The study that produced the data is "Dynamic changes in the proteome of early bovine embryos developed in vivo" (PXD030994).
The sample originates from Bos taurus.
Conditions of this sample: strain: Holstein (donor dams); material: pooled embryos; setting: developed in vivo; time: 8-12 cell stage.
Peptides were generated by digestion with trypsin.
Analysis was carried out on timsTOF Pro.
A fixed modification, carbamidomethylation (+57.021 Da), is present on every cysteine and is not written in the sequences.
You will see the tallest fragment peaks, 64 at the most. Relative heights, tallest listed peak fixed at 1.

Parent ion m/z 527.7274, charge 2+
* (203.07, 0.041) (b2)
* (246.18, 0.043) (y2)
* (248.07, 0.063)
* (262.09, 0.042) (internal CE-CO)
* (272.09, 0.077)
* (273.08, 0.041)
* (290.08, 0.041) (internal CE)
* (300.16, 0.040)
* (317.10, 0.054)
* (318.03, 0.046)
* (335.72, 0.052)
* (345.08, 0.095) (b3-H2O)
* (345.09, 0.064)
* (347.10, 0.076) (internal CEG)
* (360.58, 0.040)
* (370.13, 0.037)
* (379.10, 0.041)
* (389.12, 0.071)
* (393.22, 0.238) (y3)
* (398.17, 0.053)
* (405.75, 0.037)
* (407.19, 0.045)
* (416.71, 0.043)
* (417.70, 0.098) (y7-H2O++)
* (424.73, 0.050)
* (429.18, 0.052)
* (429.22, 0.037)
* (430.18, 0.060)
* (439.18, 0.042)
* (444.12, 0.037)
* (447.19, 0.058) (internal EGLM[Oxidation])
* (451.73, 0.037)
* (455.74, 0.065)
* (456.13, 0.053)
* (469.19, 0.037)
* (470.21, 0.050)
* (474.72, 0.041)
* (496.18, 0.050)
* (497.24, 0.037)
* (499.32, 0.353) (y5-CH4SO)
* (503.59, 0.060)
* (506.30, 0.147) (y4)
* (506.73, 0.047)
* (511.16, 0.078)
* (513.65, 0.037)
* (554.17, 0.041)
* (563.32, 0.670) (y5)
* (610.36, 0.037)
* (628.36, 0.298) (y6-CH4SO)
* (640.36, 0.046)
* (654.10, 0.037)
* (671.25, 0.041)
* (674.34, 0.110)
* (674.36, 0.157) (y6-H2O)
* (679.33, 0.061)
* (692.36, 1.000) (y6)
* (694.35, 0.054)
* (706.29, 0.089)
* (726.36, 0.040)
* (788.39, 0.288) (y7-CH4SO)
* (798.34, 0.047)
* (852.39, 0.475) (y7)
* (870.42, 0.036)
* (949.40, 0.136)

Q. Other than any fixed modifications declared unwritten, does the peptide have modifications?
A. Yes. Modification list: oxidation on M7.

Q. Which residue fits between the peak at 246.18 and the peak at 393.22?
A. The gap equals 147.04 and corresponds to methionine (M) with oxidation, which has a residue mass of 147.04.

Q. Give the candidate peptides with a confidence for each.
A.
1. DSCEGLM[Oxidation]VK	99%

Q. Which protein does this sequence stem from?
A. DNA ligase (LIG1, A0A3S5ZPU0), residues 866 to 874.

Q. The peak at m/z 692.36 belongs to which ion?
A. m/z 692.36 is due to y6, that is, the last 6 residues (EGLMVK), charge 1+.